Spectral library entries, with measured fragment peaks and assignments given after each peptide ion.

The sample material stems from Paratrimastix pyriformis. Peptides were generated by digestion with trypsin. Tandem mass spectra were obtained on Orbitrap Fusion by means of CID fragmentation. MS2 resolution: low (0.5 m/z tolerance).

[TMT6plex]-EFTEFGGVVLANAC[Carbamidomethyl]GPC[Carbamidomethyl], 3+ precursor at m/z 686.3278
276.1: 17% [y2]
332.5: 1%
333.2: 18% [y3]
334.2: 1%
346.2: 1%
401.4: 1%
417.2: 1%
429.2: 16%
430.2: 1%
470.8: 2%
474.1: 1%
475.2: 1%
481.2: 1%
490.2: 2%
493.2: 18% [y4]
494.2: 2% [y4 13C]
499.3: 12% [b7++]
531.2: 2%
534.8: 4%
542.2: 8%
547.8: 2%
548.8: 59% [b8++]
549.7: 5%
564.3: 9% [y5]
566.3: 3%
570.1: 2%
580.7: 4%
587.2: 2%
588.3: 1%
589.2: 2%
597.3: 4%
598.4: 100% [b9++]
607.5: 2%
626.8: 2%
627.5: 1%
628.3: 2%
629.1: 2%
629.8: 3%
632.8: 4%
641.2: 1%
643.0: 1%
644.2: 3%
645.2: 2%
645.9: 1%
649.9: 2%
650.6: 1%
653.8: 1%
654.9: 62% [b10++]
656.2: 2%
660.2: 3% [y6-H2O]
661.2: 3%
665.4: 2%
668.9: 8%
671.1: 2%
674.6: 3%
677.2: 2%
678.2: 29% [y6]
679.9: 1%
690.5: 2%
727.3: 2%
728.3: 2%
731.2: 1%
732.2: 5% [y7-NH3]
733.4: 2% [y7-NH3 13C]
736.3: 3% [b4]
738.8: 1%
742.9: 2%
747.2: 3%
749.2: 33% [y7]
750.3: 4% [y7 13C]
751.7: 1%
782.9: 64% [b13++]
783.8: 5%
791.6: 8%
813.4: 9%
817.3: 2%
817.9: 2%
837.2: 2%
840.2: 1%
845.5: 9%
846.4: 4%
847.6: 1%
854.2: 4%
862.7: 42% [b14++ or y8]
865.5: 2%
883.2: 9%
891.5: 11% [b15++]
926.6: 18%
940.4: 3% [b6]
961.4: 14% [y9]
962.4: 2% [y9 13C]
997.5: 18% [b7]
998.5: 2% [b7 13C]
1096.6: 19% [b8]
1097.5: 3% [b8 13C]
1180.7: 2%
1195.7: 9% [b9]
1196.8: 2% [b9 13C]
1308.8: 3% [b10]
1379.8: 3% [b11]
Est. probability: 99%